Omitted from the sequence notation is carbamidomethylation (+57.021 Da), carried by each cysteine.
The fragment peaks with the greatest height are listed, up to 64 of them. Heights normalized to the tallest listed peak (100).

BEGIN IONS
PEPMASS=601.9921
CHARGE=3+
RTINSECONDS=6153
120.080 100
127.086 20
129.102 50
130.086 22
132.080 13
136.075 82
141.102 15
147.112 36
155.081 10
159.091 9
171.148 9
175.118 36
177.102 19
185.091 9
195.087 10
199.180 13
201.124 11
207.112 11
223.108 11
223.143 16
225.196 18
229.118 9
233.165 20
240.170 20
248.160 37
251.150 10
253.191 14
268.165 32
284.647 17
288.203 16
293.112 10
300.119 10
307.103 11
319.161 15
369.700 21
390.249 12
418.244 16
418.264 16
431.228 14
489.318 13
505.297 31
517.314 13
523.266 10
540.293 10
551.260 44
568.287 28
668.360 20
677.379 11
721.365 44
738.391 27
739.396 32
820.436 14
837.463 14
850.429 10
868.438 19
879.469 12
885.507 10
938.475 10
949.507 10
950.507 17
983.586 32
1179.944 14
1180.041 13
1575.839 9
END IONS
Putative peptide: [Delta:H(2)C(2)]-QLYHLGVVEAYSGLTK
How sure: probable
Runners-up: n/a
Calculated monoisotopic mass: 1802.9567 Da
Species: Homo sapiens
Precursor neutral mass: 1802.954 Da
Residues whose order the peaks leave open: L5-G6, G13-L14
Ions assigned:
136.075: imm(Y)
129.102: y1-18
721.365: b6-17
551.260: b4-17
248.160: y2
147.112: y1
268.165: b2
739.396: y7
505.297: y5
568.287: b4
738.391: b6
130.086: y1-17
369.700: b6(2+)
668.360: y6
240.170: a2
127.086: a1
868.438: y8
284.647: b4(2+)
418.264: y4
431.228: b3
820.436: b7-17
837.463: b7
201.124: y4-17(2+)
540.293: a4
850.429: y8-18
251.150: internal HL
155.081: b1
229.118: internal VE

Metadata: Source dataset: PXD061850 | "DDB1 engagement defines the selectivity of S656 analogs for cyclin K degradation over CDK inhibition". The sample was sourced from Homo sapiens. Sample details: strain: OCI-AML5; material: cells. Digestion was done with trypsin. Acquisition details: instrument Q Exactive HF, fragmentation HCD.